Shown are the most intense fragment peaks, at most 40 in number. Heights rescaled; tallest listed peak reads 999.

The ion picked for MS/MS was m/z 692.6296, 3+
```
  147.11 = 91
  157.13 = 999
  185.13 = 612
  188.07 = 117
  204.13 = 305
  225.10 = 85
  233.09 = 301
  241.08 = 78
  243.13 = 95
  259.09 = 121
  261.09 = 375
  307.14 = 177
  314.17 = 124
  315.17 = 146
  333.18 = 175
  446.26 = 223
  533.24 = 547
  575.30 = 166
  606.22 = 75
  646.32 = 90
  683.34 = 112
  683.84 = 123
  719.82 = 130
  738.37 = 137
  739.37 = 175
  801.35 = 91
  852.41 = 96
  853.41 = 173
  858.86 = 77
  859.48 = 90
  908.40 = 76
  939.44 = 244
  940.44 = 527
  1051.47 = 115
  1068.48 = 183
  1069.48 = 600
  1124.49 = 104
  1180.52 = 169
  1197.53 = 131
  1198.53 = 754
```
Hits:
1. MEVDYSSNC[Carbamidomethyl]DTKIPEC[Carbamidomethyl]K	almost certain
Mods: carbamidomethylation on C9 and carbamidomethylation on C16
Theoretical neutral mass: 2074.8646 Da
Precursor mass error: +1.2 ppm
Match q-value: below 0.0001
Protein match: PCI domain-containing protein (100115111, A0A7M7G9N7)
Protein positions: 15-31
Measured neutral mass: 2074.867 Da
Residues whose order the peaks leave open: M1-E2, S6-K12, P14-E15
Peak labels: y1 = 147.11 | y2 = 307.14 | y4 = 533.24 | y5 = 646.32 | y12(2+) = 719.82 | y13(2+) = 801.35 | y14(2+) = 858.86 | y15(2+) = 908.40 | b2 = 261.09 | a2 = 233.09
Likely co-fragmented peptide: ALEESNYELEGK (2+, m/z 691.33): b2 = 185.13 | y2 = 204.13 | b3 = 314.17 | y3 = 333.18 | y4 = 446.26 | y5 = 575.30 | y6 = 738.37 | y7 = 852.41 | y8 = 939.44 | y9 = 1068.48 | y10 = 1197.53

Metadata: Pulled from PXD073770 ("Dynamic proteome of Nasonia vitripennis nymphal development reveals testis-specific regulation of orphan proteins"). Sampled organism(s): Nasonia vitripennis. The protein sample was treated with trypsin for digestion. Tandem mass spectra were obtained on Q Exactive HF.